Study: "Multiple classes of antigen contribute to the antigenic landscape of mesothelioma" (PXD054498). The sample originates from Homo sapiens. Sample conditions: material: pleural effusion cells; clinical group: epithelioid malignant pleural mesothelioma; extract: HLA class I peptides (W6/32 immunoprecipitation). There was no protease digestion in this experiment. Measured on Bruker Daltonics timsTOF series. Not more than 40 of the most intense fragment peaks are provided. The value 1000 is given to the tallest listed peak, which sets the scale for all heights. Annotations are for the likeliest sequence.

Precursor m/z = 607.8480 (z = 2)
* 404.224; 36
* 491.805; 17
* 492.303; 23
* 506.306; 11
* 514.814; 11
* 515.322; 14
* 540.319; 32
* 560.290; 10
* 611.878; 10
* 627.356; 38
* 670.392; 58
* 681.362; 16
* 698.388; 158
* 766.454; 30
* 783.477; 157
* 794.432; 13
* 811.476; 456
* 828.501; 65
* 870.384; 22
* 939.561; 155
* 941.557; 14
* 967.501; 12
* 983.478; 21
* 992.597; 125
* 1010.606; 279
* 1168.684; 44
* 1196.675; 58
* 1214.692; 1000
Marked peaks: 404.224 = y3 +KAW | 540.319 = b5 | 627.356 = b6 +S | 698.388 = b7 +A | 811.476 = b8 +L | 939.561 = b9 +K | 1010.606 = b10 +A | 681.362 = b7-NH3 | 794.432 = b8-NH3 | 992.597 = b10-H2O | 670.392 = a7 | 783.477 = a8 | 1214.692 = parent
Ranked matches:
  RALQASALKAW (99%)
Modified residues: none | Monoisotopic mass: 1213.6931 Da | Error: -9.6 ppm | Protein: Fructose-bisphosphate aldolase A (ALDOA, P04075) | Species: Homo sapiens | Order not shown by the fragments: R1-A5